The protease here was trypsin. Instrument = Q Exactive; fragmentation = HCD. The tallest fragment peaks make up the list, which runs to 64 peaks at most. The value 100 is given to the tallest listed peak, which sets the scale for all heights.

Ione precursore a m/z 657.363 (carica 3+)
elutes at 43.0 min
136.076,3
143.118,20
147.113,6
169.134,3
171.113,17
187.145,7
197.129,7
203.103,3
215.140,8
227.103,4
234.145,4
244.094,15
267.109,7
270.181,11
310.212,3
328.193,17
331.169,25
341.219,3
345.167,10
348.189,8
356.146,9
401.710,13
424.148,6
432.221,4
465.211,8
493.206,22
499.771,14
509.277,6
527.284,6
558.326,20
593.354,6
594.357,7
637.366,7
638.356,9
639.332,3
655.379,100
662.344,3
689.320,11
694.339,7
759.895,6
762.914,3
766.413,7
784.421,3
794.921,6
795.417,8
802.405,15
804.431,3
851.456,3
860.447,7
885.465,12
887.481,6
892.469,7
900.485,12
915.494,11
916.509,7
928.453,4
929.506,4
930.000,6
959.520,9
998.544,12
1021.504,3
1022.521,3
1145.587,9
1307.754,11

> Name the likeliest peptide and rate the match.
VAPEEHPVLLTEPPLNSK
Estimated probability: 99%

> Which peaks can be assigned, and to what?
y6 (655.379); int PEEH (493.206); y5 (558.326); a2 (143.118); b2 (171.113); y6++ (328.193); y8 (885.465); y16++ (900.485); y12 (1307.754); y6-NH3 (638.356); int PEE (356.146); int LT (215.140); y3 (348.189); y7-H2O (766.413); b16-NH3++ (860.447); int PV (197.129); y6-H2O (637.366); int LT-CO (187.145); int EH (267.109); y1 (147.113); int PE (227.103); y2 (234.145); int PV-CO (169.134); y7 (784.421); int PVL (310.212)

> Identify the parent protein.
Putative actin-24 (act24, Q54HF1), residues 97 to 114.

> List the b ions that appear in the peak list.
b2.

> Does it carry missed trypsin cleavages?
It has none.

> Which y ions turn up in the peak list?
y1, y2, y3, y5, y6, y7, y8, y12 and y16.